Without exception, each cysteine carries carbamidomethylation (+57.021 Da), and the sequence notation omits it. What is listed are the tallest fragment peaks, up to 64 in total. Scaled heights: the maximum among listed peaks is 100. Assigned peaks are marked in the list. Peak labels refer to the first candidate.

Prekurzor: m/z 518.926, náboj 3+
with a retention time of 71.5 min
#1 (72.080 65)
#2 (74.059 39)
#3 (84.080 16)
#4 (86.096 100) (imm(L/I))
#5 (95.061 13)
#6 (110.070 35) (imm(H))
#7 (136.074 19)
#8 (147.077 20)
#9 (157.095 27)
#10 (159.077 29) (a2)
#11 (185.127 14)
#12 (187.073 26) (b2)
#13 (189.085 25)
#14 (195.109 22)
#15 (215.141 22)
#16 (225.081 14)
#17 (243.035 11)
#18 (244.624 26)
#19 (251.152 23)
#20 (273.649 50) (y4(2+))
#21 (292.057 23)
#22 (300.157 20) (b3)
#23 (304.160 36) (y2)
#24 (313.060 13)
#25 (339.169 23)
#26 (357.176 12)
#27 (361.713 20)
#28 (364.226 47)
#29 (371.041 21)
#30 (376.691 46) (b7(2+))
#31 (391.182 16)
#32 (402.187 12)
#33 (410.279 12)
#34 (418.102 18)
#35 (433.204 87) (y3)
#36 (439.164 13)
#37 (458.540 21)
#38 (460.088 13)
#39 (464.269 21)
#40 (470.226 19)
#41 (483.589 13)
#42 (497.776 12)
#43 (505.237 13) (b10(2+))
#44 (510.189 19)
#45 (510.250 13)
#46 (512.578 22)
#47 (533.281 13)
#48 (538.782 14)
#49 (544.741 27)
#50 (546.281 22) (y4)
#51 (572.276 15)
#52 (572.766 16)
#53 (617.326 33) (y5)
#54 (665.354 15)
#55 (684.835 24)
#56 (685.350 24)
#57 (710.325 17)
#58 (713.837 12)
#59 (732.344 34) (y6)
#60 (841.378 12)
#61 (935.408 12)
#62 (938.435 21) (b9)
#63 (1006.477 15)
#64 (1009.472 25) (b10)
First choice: GELLHAMADAIEER 99%
Modified residues: none | Chemical formula: C65H107N19O23S | Theoretical neutral mass: 1553.7508 Da | Backbone bonds with an ion: 8 of 13 | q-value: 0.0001 | Protein: Aldehyde dehydrogenase (aldY5, I3RB84) | Order not shown by the fragments: G1-E2, L4-M7, E13-R14

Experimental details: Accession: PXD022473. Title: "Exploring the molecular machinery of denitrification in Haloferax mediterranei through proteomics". The sample derives from Haloferax mediterranei ATCC 33500. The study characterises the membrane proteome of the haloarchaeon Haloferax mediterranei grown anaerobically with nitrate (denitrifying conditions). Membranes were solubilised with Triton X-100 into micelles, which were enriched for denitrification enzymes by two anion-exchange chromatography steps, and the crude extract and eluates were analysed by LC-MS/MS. Recorded for this sample: strain: R-4 (ATCC 33500); material: membrane fraction (detergent micelles); genotype: wild type; treatment: anaerobic with 50 mM nitrate (denitrifying); time: 6 days anaerobic incubation; medium: 20% salt water with 0.5% yeast extract; extract: Triton X-100 solubilised membrane proteins; method: reversed-phase peptide LC, positive ESI QTOF, Auto MS/MS. Proteins were subjected to digestion with trypsin. These are CID spectra.